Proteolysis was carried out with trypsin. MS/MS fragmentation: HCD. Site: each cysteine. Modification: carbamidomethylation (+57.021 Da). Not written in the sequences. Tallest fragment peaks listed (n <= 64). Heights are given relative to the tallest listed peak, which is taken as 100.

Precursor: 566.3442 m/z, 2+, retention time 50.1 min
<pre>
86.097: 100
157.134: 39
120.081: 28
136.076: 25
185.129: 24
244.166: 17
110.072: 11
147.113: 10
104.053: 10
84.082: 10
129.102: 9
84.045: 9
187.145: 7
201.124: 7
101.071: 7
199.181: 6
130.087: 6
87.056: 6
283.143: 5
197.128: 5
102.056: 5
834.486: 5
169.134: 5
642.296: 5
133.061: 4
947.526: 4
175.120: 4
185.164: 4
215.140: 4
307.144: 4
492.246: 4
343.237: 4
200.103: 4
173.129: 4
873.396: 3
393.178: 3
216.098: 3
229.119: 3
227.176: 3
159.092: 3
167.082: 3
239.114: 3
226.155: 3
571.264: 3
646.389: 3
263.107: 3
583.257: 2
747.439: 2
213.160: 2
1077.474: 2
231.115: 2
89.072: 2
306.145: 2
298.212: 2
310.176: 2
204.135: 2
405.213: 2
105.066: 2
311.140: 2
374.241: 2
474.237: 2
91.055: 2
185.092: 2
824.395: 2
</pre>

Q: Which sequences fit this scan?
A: ALLSTGFVVPK - high, 99%

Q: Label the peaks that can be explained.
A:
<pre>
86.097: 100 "imm. L/I"
157.134: 39 "a2"
120.081: 28 "imm. F"
136.076: 25 "?"
185.129: 24 "b2"
244.166: 17 "y2"
110.072: 11 "?"
147.113: 10 "y1"
104.053: 10 "?"
84.082: 10 "imm. K-NH3"
129.102: 9 "y1-H2O"
84.045: 9 "?"
187.145: 7 "?"
201.124: 7 "int. LS"
101.071: 7 "?"
199.181: 6 "int. LL-CO"
130.087: 6 "y1-NH3"
87.056: 6 "?"
283.143: 5 "?"
197.128: 5 "int. VP"
102.056: 5 "?"
834.486: 5 "?"
169.134: 5 "int. VP-CO"
642.296: 5 "?"
133.061: 4 "?"
947.526: 4 "?"
175.120: 4 "?"
185.164: 4 "?"
215.140: 4 "?"
307.144: 4 "?"
492.246: 4 "?"
343.237: 4 "y3"
200.103: 4 "?"
173.129: 4 "int. LS-CO"
873.396: 3 "?"
393.178: 3 "int. STGF"
216.098: 3 "?"
229.119: 3 "?"
227.176: 3 "int. LL"
159.092: 3 "?"
167.082: 3 "?"
239.114: 3 "?"
226.155: 3 "y2-H2O"
571.264: 3 "?"
646.389: 3 "y6"
263.107: 3 "?"
583.257: 2 "?"
747.439: 2 "y7"
213.160: 2 "?"
1077.474: 2 "?"
231.115: 2 "?"
89.072: 2 "?"
306.145: 2 "int. TGF"
298.212: 2 "b3"
310.176: 2 "?"
204.135: 2 "?"
405.213: 2 "int. TGFV"
105.066: 2 "?"
311.140: 2 "?"
374.241: 2 "?"
474.237: 2 "?"
91.055: 2 "?"
185.092: 2 "?"
824.395: 2 "?"
</pre>

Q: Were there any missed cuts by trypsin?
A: Missed cleavages: none.

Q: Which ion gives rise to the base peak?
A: Ion: imm. L/I. m/z: 86.097. Corresponds to the immonium ion of leucine or isoleucine.